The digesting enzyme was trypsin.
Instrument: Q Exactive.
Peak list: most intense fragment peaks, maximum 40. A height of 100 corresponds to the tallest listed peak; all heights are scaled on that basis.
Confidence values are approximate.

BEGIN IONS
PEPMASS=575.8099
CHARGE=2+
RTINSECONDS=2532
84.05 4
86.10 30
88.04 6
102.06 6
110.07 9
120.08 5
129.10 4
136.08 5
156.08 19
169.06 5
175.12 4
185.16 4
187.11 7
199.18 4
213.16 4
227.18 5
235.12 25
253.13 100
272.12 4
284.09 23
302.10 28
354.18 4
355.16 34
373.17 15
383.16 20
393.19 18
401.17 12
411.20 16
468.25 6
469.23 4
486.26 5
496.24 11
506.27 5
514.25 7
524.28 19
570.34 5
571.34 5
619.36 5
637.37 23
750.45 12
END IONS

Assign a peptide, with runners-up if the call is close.
EGDVILLGTPH
P(correct): 99%
Other candidates: none

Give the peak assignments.
immonium E-H2O 84.05 | immonium L/I 86.10 | immonium D 88.04 | a_1 102.06 | immonium H 110.07 | y_1 156.08 | b_2-H2O 169.06 | internal VI-CO 185.16 | internal IL-CO 199.18 | internal VI 213.16 | internal IL 227.18 | y_2-H2O 235.12 | y_2 253.13 | internal GDV 272.12 | b_3-H2O 284.09 | b_3 302.10 | y_3 354.18 | a_4 373.17 | b_4-H2O 383.16 | y_4-H2O 393.19 | b_4 401.17 | y_4 411.20 | a_5 486.26 | b_5-H2O 496.24 | y_5-H2O 506.27 | b_5 514.25 | y_5 524.28 | y_6-H2O 619.36 | y_6 637.37 | y_7 750.45

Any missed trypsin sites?
None present.